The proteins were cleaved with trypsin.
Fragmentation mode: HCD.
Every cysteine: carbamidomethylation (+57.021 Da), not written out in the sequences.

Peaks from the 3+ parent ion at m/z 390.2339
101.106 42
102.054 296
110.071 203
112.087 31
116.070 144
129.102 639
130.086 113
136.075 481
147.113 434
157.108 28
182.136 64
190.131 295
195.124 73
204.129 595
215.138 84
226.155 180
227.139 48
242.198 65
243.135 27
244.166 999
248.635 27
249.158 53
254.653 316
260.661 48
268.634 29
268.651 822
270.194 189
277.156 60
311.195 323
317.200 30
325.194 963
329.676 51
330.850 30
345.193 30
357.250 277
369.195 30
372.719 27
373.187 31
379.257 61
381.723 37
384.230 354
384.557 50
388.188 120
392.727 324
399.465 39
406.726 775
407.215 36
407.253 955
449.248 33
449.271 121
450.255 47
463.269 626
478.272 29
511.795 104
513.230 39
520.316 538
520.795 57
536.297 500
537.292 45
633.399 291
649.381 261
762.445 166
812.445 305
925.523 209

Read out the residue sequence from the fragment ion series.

The precursor has m/z 390.2339 and charge 3+, which gives a neutral mass of 1167.680 Da.

y fragments, read from the C-terminus, starting with one water and one proton (19.018):
y1 147.113: +128.095 = K
y2 244.166: +97.053 = P
y3 357.250: +113.084 = L/I
y4 520.316: +163.066 = Y
y5 633.399: +113.083 = L/I
y6 762.445: +129.046 = E
End of the y ladder to MH+: 406.24 = unidentified residues

b series, read from the N-terminus, beginning at a proton (1.007):
b2 270.194: +269.187 = a gap that fits L/I + R (order open)
b3 407.253: +137.059 = H
b4 536.297: +129.044 = E
b5 649.381: +113.084 = L/I
b6 812.445: +163.064 = Y
b7 925.523: +113.078 = L/I
Delta (MH+ - H2O - last b): 225.15 = a gap that fits K + P (order open)

Together the steps give [269.187]HELYLPK, with each open stretch written as its mass. L = Leu or Ile.

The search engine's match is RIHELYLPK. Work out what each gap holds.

RI weighs 269.185, for the gap of 269.187.
The peptide's calculated mass is 1167.676 Da.

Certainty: confident
Peak assignments: y2 244.166 | b5++ 325.194 | b3 407.253 | b4++ 268.651 | b6++ 406.726 | y1-H2O 129.102 | b7++ 463.269 | b3++ 204.129 | y4 520.316 | b4 536.297 | imm(Y) 136.075 | y1 147.113 | precursor-H2O+++ 384.230 | b6 812.445 | imm(E) 102.054 | y5 633.399 | y3 357.250 | b5 649.381 | b7 925.523 | imm(H) 110.071 | b2 270.194 | y2-H2O 226.155 | y6 762.445 | y1-NH3 130.086 | b8++ 511.795 | int(EL-CO) 215.138 | b3-H2O++ 195.124 | a2 242.198 | a3 379.257 | int(LY) 277.156 | int(LY-CO) 249.158 | precursor-NH3+++ 384.557 | y2-NH3 227.139 | y4++ 260.661 | y7++ 450.255 | imm(K) 101.106 | y6++ 381.723 | imm(R-NH3) 112.087 | y5++ 317.200 | y6-H2O++ 372.719 | int(EL) 243.135